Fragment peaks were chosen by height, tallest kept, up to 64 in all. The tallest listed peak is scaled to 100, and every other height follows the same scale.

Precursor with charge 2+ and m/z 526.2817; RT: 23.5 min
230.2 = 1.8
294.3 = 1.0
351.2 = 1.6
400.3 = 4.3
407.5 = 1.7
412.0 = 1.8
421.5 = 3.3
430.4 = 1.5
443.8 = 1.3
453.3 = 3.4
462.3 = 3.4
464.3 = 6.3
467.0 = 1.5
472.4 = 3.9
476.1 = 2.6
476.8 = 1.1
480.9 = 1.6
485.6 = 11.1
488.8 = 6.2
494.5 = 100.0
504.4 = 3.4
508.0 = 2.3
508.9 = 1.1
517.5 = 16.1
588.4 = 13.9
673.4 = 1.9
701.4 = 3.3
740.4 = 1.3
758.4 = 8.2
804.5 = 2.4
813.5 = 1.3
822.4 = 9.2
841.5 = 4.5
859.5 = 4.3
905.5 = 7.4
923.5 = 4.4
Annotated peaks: y3 351.2, y4 464.3, y7 822.4, b2 230.2, b5 588.4, b6 701.4, b7 758.4, b8 905.5, b8++ 453.3, y7-H2O 804.5, b7-H2O 740.4, prec-H2O++ 517.5
First choice: TKSRDIGM[+15.9949]K
Chance of being right: 99%
Close rivals: -
Modifications: oxidation on M8
Explained intensity: 31%
Bond coverage: 5 of 8
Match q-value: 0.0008
From protein: Myosin-15 isoform X1 (MYH15, A0ABM5FX89)
Organism: Pogona vitticeps
Order taken from the database: T1-K2, S3-D5

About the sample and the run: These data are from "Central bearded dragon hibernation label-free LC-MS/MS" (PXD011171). Sample species: Pogona vitticeps. The enzyme used for digestion was trypsin. The mass spectrometer was Orbitrap Fusion Lumos. Fragment tolerance: 0.5 m/z.